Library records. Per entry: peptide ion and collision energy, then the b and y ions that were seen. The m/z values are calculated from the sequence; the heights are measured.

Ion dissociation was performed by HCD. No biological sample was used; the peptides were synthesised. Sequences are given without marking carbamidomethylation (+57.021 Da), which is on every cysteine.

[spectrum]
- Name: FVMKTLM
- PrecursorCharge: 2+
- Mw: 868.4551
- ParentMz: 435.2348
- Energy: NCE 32
#,m/z,intensité (%),attribution
1,150.058,74.0,y1
2,247.144,52.0,b2
3,263.142,15.0,y2
4,364.190,18.0,y3
5,492.285,54.0,y4
6,607.327,16.0,b5
7,623.326,100.0,y5
8,720.411,5.0,b6
9,722.394,18.0,y6

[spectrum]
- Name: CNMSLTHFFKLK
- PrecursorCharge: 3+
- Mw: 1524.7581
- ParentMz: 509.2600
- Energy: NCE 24
#,m/z,intensité (%),attribution
1,147.113,14.1,y1
2,260.197,7.1,y2
3,275.081,32.3,b2
4,388.292,3.0,y3
5,406.121,9.1,b3
6,410.247,14.1,y6++
7,422.676,7.1,b7++
8,460.771,14.1,y7++
9,517.313,22.2,y8++
10,535.360,10.1,y4
11,560.829,65.7,y9++
12,626.350,100.0,y10++
13,682.429,21.2,y5
14,683.371,33.3,y11++
15,819.488,11.1,y6
16,920.535,3.0,y7

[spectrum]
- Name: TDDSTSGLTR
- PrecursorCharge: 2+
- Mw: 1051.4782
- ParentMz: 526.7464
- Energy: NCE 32
#,m/z,intensité (%),attribution
1,175.119,10.0,y1
2,217.082,49.0,b2
3,276.167,9.0,y2
4,332.109,23.0,b3
5,389.251,2.0,y3
6,419.141,5.0,b4
7,446.272,26.0,y4
8,533.304,54.0,y5
9,634.352,45.0,y6
10,721.384,60.0,y7
11,836.411,100.0,y8
12,951.438,27.0,y9

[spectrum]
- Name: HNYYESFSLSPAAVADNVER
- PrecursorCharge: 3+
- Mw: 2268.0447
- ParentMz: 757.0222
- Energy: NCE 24
#,m/z,intensité (%),attribution
1,175.119,6.0,y1
2,252.109,3.0,b2
3,304.162,4.0,y2
4,397.659,2.0,b6++
5,401.706,2.0,y7++
6,403.230,2.0,y3
7,415.172,2.0,b3
8,471.193,3.0,b7++
9,514.709,11.0,b8++
10,517.273,10.0,y4
11,521.270,99.0,y10++
12,564.786,21.0,y11++
13,571.251,4.0,b9++
14,578.236,4.0,b4
15,614.767,30.0,b10++
16,632.300,21.0,y5
17,663.293,2.0,b11++
18,698.812,6.0,b12++
19,703.337,48.0,y6
20,707.278,12.0,b5
21,734.331,8.0,b13++
22,738.378,2.0,y14++
23,783.865,4.0,b14++
24,794.310,7.0,b6
25,802.405,36.0,y7
26,873.442,29.0,y8
27,941.379,14.0,b7
28,944.480,15.0,y9
29,983.453,2.0,b18++
30,1028.411,20.0,b8
31,1041.532,100.0,y10
32,1128.564,22.0,y11
33,1141.495,17.0,b9
34,1228.527,38.0,b10
35,1241.648,3.0,y12
36,1467.654,2.0,b13

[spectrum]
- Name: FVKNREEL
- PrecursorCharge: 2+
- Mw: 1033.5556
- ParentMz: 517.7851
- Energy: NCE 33
#,m/z,intensité (%),attribution
1,132.102,3.0,y1
2,247.144,8.0,b2
3,387.716,4.0,b6++
4,394.717,26.0,y6++
5,444.251,14.0,y7++
6,452.238,6.0,b7++
7,546.288,4.0,y4
8,660.331,33.0,y5
9,774.426,2.0,b6
10,788.426,100.0,y6
11,887.495,14.0,y7
12,903.468,2.0,b7

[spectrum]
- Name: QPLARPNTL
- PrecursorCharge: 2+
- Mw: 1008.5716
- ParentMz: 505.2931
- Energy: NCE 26
#,m/z,intensité (%),attribution
1,132.102,52.5,y1
2,233.150,38.7,y2
3,339.203,5.0,b3
4,392.737,10.0,y7++
5,439.746,25.0,b8++
6,441.264,17.5,y8++
7,444.245,42.5,y4
8,600.346,62.5,y5
9,671.383,86.2,y6
10,784.468,100.0,y7
11,881.520,7.5,y8

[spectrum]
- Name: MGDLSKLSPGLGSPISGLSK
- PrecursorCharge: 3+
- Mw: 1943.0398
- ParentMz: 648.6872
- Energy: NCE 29
#,m/z,intensité (%),attribution
1,147.113,6.0,y1
2,189.069,11.0,b2
3,234.145,9.0,y2
4,304.096,32.0,b3
5,347.229,2.0,y3
6,351.213,58.0,y7++
7,394.729,10.0,y8++
8,404.250,8.0,y4
9,417.180,4.0,b4
10,465.242,1.0,b9++
11,491.282,28.0,y5
12,493.752,5.0,b10++
13,504.212,5.0,b5
14,550.294,7.0,b11++
15,556.819,24.0,y12++
16,578.805,9.0,b12++
17,600.335,4.0,y13++
18,604.366,11.0,y6
19,622.321,4.0,b13++
20,632.307,4.0,b6
21,701.419,100.0,y7
22,720.925,4.0,y15++
23,727.390,3.0,b15++
24,745.391,7.0,b7
25,764.441,13.0,y16++
26,788.451,22.0,y8
27,820.983,6.0,y17++
28,832.423,23.0,b8
29,845.473,70.0,y9
30,878.496,9.0,y18++
31,899.474,3.0,b19++
32,907.007,25.0,y19++
33,958.557,6.0,y10
34,986.498,29.0,b10
35,1015.578,10.0,y11
36,1099.582,6.0,b11
37,1112.631,17.0,y12
38,1156.603,4.0,b12
39,1199.663,8.0,y13
40,1243.635,4.0,b13
41,1312.747,4.0,y14

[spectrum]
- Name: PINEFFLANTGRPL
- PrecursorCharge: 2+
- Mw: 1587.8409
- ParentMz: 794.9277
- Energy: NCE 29
#,m/z,intensité (%),attribution
1,211.144,65.0,b2
2,229.155,35.0,y2
3,325.187,69.0,b3
4,385.256,6.0,y3
5,442.277,20.0,y4
6,454.230,76.0,b4
7,543.325,20.0,y5
8,601.298,36.0,b5
9,657.368,53.0,y6
10,680.854,21.0,b12++
11,689.859,1.0,y12++
12,728.405,100.0,y7
13,748.366,18.0,b6
14,841.489,85.0,y8
15,861.451,8.0,b7
16,932.488,4.0,b8
17,988.557,100.0,y9
18,1046.531,2.0,b9
19,1135.626,64.0,y10
20,1264.668,26.0,y11
21,1360.701,11.0,b12
22,1378.711,82.0,y12
23,1491.795,9.0,y13

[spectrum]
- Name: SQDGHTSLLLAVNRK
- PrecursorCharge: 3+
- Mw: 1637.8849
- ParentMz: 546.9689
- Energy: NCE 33
#,m/z,intensité (%),attribution
1,147.113,4.0,y1
2,216.098,12.0,b2
3,258.666,3.0,y4++
4,294.185,11.0,y5++
5,331.125,3.0,b3
6,350.727,15.0,y6++
7,357.146,3.0,b7++
8,407.269,4.0,y7++
9,413.688,2.0,b8++
10,417.257,20.0,y3
11,470.230,3.0,b9++
12,516.325,44.0,y4
13,525.205,5.0,b5
14,557.851,2.0,y10++
15,587.362,100.0,y5
16,626.253,5.0,b6
17,626.380,4.0,y11++
18,654.891,5.0,y12++
19,700.446,65.0,y6
20,712.404,19.0,y13++
21,713.285,11.0,b7
22,813.531,17.0,y7
23,826.369,36.0,b8
24,926.615,4.0,y8
25,939.453,35.0,b9
26,1013.647,7.0,y9
27,1052.537,3.0,b10
28,1114.694,6.0,y10

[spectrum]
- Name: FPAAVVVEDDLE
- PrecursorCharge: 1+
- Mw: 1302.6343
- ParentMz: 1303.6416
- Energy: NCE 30
#,m/z,intensité (%),attribution
1,245.128,9.0,b2
2,261.145,3.0,y2
3,316.166,18.0,b3
4,387.203,59.0,b4
5,486.271,100.0,b5
6,585.340,91.0,b6
7,620.241,3.0,y5
8,684.408,23.0,b7
9,719.309,5.0,y6
10,813.451,9.0,b8
11,818.378,3.0,y7
12,928.477,8.0,b9
13,1043.504,20.0,b10
14,1156.573,3.0,y11

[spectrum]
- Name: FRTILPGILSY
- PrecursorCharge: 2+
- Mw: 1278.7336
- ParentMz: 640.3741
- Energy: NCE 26
#,m/z,intensité (%),attribution
1,182.081,27.0,y1
2,269.113,82.0,y2
3,382.197,18.0,y3
4,393.237,6.0,b7++
5,449.779,41.0,b8++
6,506.321,27.0,b9++
7,518.309,6.0,b4
8,549.837,38.0,b10++
9,631.393,77.0,b5
10,649.356,42.0,y6
11,728.445,2.0,b6
12,762.440,4.0,y7
13,785.467,24.0,b7
14,898.551,100.0,b8
15,1011.635,88.0,b9
16,1098.667,15.0,b10

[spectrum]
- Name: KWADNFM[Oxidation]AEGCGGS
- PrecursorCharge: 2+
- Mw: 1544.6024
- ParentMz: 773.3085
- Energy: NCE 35
#,m/z,intensité (%),attribution
1,106.050,91.3,y1
2,163.071,30.4,y2
3,220.093,21.7,y3
4,315.182,30.4,b2
5,380.123,65.2,y4
6,386.219,39.1,b3
7,437.145,65.2,y5
8,455.200,56.5,b7++
9,490.718,30.4,b8++
10,501.246,56.5,b4
11,555.240,13.0,b9++
12,615.289,43.5,b5
13,637.225,17.4,y7
14,762.357,100.0,b6
15,909.392,73.9,b7
16,980.429,52.2,b8
17,1109.472,43.5,b9
18,1166.494,26.1,b10